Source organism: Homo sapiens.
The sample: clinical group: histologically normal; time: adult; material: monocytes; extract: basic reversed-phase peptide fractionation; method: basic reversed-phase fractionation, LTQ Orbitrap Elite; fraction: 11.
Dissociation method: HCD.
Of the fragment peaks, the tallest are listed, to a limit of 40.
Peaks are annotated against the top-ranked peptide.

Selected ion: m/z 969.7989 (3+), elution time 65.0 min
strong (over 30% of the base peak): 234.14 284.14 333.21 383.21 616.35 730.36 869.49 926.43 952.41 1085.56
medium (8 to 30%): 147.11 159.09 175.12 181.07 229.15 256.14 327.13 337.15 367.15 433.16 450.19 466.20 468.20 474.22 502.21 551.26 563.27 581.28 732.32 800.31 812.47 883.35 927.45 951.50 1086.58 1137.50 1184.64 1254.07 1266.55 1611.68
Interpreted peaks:
  147.11 y1 +K
  234.14 y2 +S
  333.21 y3 +V
  616.35 y5 +PW
  812.47 y7 +PV
  869.49 y8 +G
  1085.56 y10 +SE
  1184.64 y11 +V
  181.07 b1 +[+43.0058]-H
  367.15 b2 +W
  468.20 b3 +T
  581.28 b4 +L
  1137.50 b9
  1266.55 b10 +E
  450.19 b3-H2O
  563.27 b4-H2O
  732.32 b12-H2O++
  256.14 internal-PW-CO
  284.14 internal-PW
  327.13 internal-PND
  383.21 internal-VPW
  159.09 immonium W
Likeliest peptide: [+43.0058]-HWTLPNDTEENTELVSEGPVPWVSK (almost certain)
Molecular formula: C129H191N33O44
Mass error: +0.9 ppm
Bond coverage: 14 of 24
Protein: Oxysterol-binding protein-related protein 9 (OSBPL9, Q96SU4)
Location: 465-489
Taxon: Homo sapiens
Observed mass: 2906.375 Da